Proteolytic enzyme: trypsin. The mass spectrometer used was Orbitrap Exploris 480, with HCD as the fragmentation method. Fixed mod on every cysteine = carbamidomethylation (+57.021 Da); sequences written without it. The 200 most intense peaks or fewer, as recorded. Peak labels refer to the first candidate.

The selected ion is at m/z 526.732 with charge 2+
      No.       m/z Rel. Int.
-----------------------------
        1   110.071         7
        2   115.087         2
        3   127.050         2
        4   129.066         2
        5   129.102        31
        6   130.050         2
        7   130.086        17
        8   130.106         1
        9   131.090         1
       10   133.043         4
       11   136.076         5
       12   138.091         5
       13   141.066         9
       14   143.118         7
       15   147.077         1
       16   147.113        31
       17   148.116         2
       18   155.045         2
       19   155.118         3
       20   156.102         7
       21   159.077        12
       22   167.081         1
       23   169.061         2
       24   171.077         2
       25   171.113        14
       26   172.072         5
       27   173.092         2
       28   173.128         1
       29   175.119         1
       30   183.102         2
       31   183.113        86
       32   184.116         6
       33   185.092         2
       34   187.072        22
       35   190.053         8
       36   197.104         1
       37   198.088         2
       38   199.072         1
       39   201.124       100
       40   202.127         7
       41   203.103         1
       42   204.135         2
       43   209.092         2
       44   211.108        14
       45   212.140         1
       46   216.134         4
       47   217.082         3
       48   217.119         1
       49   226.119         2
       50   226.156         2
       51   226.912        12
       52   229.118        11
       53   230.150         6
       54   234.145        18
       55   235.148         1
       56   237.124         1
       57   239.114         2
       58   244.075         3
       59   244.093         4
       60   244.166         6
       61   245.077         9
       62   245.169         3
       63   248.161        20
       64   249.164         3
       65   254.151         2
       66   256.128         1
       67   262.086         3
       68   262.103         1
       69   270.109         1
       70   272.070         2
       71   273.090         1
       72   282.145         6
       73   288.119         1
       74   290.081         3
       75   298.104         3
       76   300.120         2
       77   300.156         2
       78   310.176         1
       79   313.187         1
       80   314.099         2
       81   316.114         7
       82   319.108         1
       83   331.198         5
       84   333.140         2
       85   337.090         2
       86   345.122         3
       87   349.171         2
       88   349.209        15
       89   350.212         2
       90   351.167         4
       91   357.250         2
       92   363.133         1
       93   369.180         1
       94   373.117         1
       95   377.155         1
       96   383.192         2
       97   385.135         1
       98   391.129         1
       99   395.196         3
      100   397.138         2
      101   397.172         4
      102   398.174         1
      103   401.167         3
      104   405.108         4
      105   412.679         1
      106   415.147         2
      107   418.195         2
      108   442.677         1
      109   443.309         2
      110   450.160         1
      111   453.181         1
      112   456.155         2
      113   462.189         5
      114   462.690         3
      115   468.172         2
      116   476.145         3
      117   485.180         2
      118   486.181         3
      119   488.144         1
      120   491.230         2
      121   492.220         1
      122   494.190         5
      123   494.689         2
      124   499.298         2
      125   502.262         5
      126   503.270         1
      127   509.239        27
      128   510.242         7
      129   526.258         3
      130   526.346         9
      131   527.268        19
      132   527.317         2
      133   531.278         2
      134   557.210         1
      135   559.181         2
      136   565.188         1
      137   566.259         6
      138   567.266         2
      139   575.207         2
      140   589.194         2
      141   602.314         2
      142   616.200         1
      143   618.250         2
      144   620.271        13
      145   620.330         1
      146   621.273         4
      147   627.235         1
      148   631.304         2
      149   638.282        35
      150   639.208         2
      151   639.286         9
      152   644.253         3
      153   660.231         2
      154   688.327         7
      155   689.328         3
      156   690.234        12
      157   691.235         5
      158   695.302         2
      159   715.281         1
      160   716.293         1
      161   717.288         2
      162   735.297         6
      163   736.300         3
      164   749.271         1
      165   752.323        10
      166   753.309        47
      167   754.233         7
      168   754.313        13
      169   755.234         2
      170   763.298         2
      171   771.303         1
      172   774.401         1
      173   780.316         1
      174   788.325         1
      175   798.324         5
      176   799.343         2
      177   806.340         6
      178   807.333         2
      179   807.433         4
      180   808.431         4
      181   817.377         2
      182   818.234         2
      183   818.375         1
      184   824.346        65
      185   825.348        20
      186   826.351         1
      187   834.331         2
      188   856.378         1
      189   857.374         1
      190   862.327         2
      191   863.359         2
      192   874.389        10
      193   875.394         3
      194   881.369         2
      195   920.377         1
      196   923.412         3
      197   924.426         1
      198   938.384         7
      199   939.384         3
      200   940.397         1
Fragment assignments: 147.113 (y1), 234.145 (y2), 566.259 (y4), 695.302 (y5), 824.346 (y6), 412.679 (y6^2), 923.412 (y7), 229.118 (b2), 129.102 (y1-H2O), 130.086 (y1-NH3), 216.134 (y2-H2O), 217.119 (y2-NH3), 806.340 (y6-H2O), 211.108 (b2-H2O), 201.124 (a2), 130.106 (y1-H2O M+1), 131.090 (y1-NH3 M+1), 148.116 (y1 M+1), 202.127 (a2 M+1), 235.148 (y2 M+1), 567.266 (y4 M+1), 825.348 (y6 M+1), 826.351 (y6 M+2)
Best match: EVEENW[Dioxidation]SK
Probability: 0.90
Modified residues: dioxidation on W6; Intensity explained: 30%; Bonds covered: 6 of 7; Order not fixed by the main ion series: N5-W6